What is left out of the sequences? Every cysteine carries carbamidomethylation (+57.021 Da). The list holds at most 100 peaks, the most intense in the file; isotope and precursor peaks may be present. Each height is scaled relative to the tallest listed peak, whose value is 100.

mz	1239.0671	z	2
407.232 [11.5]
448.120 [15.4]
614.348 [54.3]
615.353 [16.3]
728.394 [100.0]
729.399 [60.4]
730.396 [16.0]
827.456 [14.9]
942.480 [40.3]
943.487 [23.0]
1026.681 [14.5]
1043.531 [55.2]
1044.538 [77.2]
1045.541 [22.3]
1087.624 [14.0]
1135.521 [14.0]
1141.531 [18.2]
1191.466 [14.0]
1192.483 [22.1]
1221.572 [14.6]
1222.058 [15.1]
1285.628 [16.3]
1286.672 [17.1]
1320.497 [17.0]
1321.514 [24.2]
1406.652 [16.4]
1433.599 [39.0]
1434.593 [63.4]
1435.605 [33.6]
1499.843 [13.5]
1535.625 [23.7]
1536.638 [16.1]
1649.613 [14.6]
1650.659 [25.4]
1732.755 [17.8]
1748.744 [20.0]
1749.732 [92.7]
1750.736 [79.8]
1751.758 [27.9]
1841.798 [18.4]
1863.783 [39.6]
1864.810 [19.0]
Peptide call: [Carbamyl]-YGNLFDM[Oxidation]YEEITDVNPGELAK [25%]
Measured neutral mass: 2476.120 Da
Marked peaks: {"614.348": "y6", "615.353": "y6 13C", "728.394": "y7", "729.399": "y7 13C", "730.396": "y7 13C2", "827.456": "y8", "942.480": "y9", "943.487": "y9 13C", "1043.531": "y10", "1192.483": "b9", "1321.514": "b10", "1434.593": "b11", "1435.605": "b11 13C", "1535.625": "b12", "1536.638": "b12 13C", "1650.659": "b13", "1749.732": "b14", "1750.736": "b14 13C", "1863.783": "b15"}

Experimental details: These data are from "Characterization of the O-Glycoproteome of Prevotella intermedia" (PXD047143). Organism(s): Prevotella intermedia ATCC 25611 = DSM 20706. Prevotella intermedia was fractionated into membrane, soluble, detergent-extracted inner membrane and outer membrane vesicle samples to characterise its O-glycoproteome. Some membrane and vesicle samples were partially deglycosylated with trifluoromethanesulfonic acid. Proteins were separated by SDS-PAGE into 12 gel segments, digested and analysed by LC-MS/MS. Experimental condition: strain: ATCC 25611. Digestion enzyme: trypsin. Data acquired on Orbitrap Fusion Lumos.